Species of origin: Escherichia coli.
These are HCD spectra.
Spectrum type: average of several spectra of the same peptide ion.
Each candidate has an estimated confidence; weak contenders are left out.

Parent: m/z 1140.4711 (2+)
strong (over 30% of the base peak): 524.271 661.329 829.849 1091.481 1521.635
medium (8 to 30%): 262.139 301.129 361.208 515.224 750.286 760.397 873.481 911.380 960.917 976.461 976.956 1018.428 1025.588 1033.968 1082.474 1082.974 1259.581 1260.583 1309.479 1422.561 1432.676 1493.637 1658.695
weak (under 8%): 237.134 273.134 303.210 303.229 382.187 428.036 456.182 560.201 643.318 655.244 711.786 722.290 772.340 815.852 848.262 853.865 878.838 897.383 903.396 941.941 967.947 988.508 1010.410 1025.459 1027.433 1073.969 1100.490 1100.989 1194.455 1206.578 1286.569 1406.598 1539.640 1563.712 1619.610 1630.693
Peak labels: 237.134 int. VH; 262.139 y2; 273.134 int. HY-CO; 301.129 int. HY; 361.208 y3; 456.182 b4-H3PO4; 515.224 int. HYVD; 524.271 y4; 560.201 int. PESMD; 643.318 y5-H2O; 655.244 b11-H3PO4^2+; 661.329 y5; 711.786 b12-H3PO4^2+; 750.286 b6-H3PO4; 760.397 y6; 829.849 b14-H3PO4^2+; 848.262 b6; 873.481 y7; 878.838 b14^2+; 911.380 b15-H3PO4^2+; 941.941 y15^2+; 960.917 b16-H3PO4^2+; 976.461 y16-H3PO4^2+; 976.956 y16-H3PO4^2+ M+1; 988.508 y8; 1018.428 b17-H3PO4^2+; 1033.968 y17-H3PO4^2+; 1091.481 precursor-H3PO4^2+; 1194.455 b10-H3PO4; 1206.578 y10; 1309.479 b11-H3PO4; 1422.561 b12-H3PO4; 1432.676 y12; 1521.635 b13-H3PO4; 1563.712 y13; 1619.610 b13; 1658.695 b14-H3PO4
Leading candidate: DDS(+79.97)RYMPESMDIVHYVDK
Conf.: 99%
Formula: C94H143N24O36PS2
Theoretical neutral mass: 2278.9276 Da
Matched intensity: 77%
From protein: Glutaredoxin 2 (grxB, P0AC59)